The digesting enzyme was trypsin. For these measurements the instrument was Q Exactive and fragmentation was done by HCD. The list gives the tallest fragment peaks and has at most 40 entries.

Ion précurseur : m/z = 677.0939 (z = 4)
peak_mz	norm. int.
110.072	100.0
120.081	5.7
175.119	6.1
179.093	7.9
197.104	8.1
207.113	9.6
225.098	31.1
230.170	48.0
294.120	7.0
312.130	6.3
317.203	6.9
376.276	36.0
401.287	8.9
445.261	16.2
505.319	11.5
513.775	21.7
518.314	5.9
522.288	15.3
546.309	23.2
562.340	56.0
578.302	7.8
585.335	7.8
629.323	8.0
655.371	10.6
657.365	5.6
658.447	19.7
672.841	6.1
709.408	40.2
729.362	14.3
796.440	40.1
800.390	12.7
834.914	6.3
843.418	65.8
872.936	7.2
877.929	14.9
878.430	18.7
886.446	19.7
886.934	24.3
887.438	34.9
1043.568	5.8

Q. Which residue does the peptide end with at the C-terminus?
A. K, that is, lysine.

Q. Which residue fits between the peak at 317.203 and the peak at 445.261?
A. The separation is 128.058, consistent with glutamine (Q) at residue mass 128.059.

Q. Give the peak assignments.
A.
y1 +K(tmt): 376.276
y2 +E: 505.319
y3 +G: 562.340
y4 +F: 709.408
y5 +S: 796.440
b1 +(tmt)-S: 317.203
b2 +Q: 445.261
b3 +T: 546.309
b6 +PQD: 886.446
b9(2+) +TNR: 629.323
b11(2+) +AE: 729.362
b13(2+) +ID: 843.418
b14(2+) +S: 886.934
b14-H2O(2+): 877.929
a3: 518.314
p-NH3(4+): 672.841
internal SH-CO: 197.104
internal SH: 225.098
internal SHS-H2O: 294.120
internal SHS: 312.130
Imm-H: 110.072
Imm-F: 120.081
tag ion: 230.170
b14-H2O(2+) 13C: 878.430
b14(2+) 13C: 887.438

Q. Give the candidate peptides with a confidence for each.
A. (tmt)-SQTPQDTNRAEIDSHSFGEK(tmt)
Chance of being right: 99%

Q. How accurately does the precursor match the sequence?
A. By calculation the m/z is 677.0937, which means an error of +0.2 ppm.

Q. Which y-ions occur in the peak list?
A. y1, y2, y3, y4 and y5.